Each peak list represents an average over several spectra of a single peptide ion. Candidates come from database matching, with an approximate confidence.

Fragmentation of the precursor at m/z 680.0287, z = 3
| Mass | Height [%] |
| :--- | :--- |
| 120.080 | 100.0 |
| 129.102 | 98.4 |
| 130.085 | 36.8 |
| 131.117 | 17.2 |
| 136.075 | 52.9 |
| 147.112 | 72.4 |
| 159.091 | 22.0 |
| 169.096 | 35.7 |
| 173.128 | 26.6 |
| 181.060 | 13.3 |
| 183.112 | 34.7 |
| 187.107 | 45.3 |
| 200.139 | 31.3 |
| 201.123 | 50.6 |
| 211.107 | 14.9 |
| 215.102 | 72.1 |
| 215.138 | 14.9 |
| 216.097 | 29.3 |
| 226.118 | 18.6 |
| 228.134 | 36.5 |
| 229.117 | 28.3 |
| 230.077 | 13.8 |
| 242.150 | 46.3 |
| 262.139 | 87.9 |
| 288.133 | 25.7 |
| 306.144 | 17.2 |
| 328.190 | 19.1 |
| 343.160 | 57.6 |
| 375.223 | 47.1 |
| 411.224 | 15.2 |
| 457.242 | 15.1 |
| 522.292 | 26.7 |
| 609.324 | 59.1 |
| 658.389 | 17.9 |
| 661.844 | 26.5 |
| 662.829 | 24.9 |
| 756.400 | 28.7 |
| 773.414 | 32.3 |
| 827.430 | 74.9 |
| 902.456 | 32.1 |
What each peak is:
147.112 y1 +K
262.139 y2 +D
375.223 y3 +I
522.292 y4 +F
609.324 y5 +S
827.430 y7 +FA
756.400 y13(2+)
129.102 y1-H2O
130.085 y1-NH3
288.133 int(FAS-H2O)
306.144 int(FAS)
120.080 F immonium
Sequence: REQIKSLNNQFASFIDK - almost certain, 99%
Formula: C90H144N26O28 | Bond coverage: 7 of 16 | Taxon: Homo sapiens | Stretches of unproven order: R1-I4, K5-Q10, F11-A12

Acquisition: The sample was sourced from Homo sapiens. Fragmentation type: HCD.